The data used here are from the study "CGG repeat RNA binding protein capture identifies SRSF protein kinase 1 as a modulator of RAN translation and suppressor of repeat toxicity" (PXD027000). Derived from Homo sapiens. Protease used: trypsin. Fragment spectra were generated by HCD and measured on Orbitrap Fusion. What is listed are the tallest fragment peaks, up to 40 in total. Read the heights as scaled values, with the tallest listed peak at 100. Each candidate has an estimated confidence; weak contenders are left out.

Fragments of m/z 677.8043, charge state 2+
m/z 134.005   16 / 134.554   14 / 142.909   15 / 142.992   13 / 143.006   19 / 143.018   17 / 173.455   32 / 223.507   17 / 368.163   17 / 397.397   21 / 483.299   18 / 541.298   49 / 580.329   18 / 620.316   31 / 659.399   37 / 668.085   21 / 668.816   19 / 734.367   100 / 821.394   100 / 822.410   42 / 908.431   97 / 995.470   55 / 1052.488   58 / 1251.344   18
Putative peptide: AGSSGSSSGGGGGGPGGR(+6) [good, 90%]
Formula: C43[13C]6H81N21O24 | Calculated mass: 1353.5965 Da | Explained intensity: 52% | Backbone bonds with an ion: 6 of 17 | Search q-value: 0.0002 | Source protein: Protein PRRC2A (PRRC2A, P48634) | Observed mass: 1353.594 Da
Annotated peaks: y8 620.32, y10 +GG 734.37, y11 +S 821.39, y12 +S 908.43, y13 +S 995.47, y14 +G 1052.49